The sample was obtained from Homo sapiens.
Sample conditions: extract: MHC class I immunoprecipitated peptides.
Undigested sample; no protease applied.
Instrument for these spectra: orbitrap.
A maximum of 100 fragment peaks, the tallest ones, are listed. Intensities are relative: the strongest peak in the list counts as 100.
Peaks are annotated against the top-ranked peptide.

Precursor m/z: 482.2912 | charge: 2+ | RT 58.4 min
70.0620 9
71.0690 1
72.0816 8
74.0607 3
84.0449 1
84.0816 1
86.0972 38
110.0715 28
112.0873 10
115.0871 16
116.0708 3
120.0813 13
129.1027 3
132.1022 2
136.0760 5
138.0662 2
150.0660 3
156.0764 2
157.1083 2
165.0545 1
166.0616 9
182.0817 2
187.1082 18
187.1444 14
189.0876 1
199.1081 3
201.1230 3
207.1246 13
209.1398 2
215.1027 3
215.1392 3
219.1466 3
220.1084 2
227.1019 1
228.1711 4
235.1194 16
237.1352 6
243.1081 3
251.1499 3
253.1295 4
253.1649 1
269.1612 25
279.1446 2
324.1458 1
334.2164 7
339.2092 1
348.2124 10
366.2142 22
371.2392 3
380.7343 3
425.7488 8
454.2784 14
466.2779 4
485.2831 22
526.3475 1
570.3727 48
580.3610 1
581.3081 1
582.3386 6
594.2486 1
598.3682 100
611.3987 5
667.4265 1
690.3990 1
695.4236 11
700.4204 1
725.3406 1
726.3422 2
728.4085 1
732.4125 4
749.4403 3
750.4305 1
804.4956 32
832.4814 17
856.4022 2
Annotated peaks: a_1 at 74.0607, immonium L/I at 86.0972, immonium H at 110.0715, immonium R-NH3 at 112.0873, y_1 at 132.1022, a_2 at 187.1444, int. PH-CO at 207.1246, b_2 at 215.1392, int. PH at 235.1194, y_2-H2O at 251.1499, y_2 at 269.1612, b_6-H2O²⁺ at 339.2092, b_6²⁺ at 348.2124, y_3 at 366.2142, b_3 at 371.2392, b_4 at 485.2831, a_5 at 570.3727, b_5-H2O at 580.3610, b_5 at 598.3682, a_6 at 667.4265, b_6 at 695.4236, y_6-NH3 at 732.4125, y_6 at 749.4403, b_7 at 832.4814
Candidate: TIRNIPHL
Posterior probability: 0.99
Chemical formula: C43H74N14O11 | Precursor mass error: +1.8 ppm | Intensity explained: 64% | Cleavages seen: 6 of 7 | From protein: HAUS augmin-like complex subunit 2 (HAUS2, Q9NVX0) | Residues: 152-159 | Order taken from the database: T1-I2